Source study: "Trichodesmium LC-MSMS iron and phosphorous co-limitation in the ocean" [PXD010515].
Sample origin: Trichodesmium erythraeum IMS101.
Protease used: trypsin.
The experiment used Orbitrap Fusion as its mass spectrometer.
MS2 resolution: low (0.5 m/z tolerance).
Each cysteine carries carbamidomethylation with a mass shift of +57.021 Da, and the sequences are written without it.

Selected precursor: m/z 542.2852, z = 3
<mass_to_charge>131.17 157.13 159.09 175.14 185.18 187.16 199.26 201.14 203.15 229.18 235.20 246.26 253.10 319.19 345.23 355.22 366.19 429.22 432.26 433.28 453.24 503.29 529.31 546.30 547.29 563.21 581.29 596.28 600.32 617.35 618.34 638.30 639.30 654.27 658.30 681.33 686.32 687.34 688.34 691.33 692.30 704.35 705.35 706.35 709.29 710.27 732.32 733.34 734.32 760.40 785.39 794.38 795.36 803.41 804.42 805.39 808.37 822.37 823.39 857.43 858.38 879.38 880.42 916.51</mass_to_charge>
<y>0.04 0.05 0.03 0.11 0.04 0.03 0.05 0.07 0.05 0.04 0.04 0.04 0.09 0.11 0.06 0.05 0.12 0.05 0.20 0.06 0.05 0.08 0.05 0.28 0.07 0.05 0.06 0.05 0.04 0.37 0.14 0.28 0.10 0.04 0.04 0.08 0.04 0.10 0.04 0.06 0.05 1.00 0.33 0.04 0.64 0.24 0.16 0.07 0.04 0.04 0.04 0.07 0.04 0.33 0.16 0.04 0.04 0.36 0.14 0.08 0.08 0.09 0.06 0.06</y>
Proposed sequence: DHLSQGALVSANSVAR (0.99)
Mods: none | Molecular formula: C67H113N23O24 | Calculated monoisotopic mass: 1623.8329 Da | Mass error: +0.5 ppm | Matched intensity: 75% | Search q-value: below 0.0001 | Source protein: Protein RecA (recA, Q111E0) | Residues: 328-343
Interpreted peaks: 175.14 is y1, 246.26 is y2, 345.23 is y3, 432.26 is y4, 546.30 is y5, 617.35 is y6, 704.35 is y7, 803.41 is y8, 916.51 is y9, 253.10 is b2, 366.19 is b3, 453.24 is b4, 581.29 is b5, 638.30 is b6, 709.29 is b7, 355.22 is b7^2, 822.37 is b8, 157.13 is y1-H2O, 229.18 is y2-NH3, 529.31 is y5-NH3, 600.32 is y6-NH3, 686.32 is y7-H2O, 785.39 is y8-H2O, 691.33 is b7-H2O, 681.33 is a7 or b14-H2O^2, 687.34 is y7-NH3 or y14^2, 433.28 is y4 13C, 547.29 is y5 13C, 618.34 is y6 13C, 639.30 is b6 13C, 705.35 is y7 13C, 710.27 is b7 13C, 823.39 is b8 13C